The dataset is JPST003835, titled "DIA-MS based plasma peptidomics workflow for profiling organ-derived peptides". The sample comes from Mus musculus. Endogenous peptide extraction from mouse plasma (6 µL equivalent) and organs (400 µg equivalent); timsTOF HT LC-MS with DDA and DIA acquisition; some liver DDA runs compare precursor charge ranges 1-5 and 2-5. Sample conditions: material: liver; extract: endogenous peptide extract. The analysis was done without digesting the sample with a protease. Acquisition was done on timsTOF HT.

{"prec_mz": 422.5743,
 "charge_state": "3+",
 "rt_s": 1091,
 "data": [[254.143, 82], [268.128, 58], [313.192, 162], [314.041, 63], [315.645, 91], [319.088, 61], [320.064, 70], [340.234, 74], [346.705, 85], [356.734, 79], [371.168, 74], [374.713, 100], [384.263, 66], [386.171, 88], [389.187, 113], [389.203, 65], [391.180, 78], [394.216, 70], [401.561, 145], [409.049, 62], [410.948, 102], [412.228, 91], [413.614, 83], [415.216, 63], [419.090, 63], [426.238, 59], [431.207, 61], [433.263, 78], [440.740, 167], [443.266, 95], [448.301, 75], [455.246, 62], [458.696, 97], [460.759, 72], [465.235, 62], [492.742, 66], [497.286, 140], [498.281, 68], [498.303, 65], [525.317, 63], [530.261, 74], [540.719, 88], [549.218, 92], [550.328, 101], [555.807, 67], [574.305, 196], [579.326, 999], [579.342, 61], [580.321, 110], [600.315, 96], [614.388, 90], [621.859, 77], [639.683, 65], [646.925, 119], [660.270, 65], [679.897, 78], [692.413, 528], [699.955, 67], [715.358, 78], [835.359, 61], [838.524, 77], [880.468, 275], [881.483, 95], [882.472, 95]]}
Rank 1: GKSLGMIFEKR [0.99]
Modified residues: none
Molecular formula: C56H96N16O15S
Calculated mass: 1264.6962 Da
Backbone bonds with an ion: 5 of 10
Matched peaks: y4 at 579.326; y5 at 692.413; y5++ at 346.705; y6++ at 412.228; y7 at 880.468; y7++ at 440.740; y8++ at 497.286; b5 at 443.266; b6 at 574.305; b5-NH3 at 426.238; internal SLGM at 389.187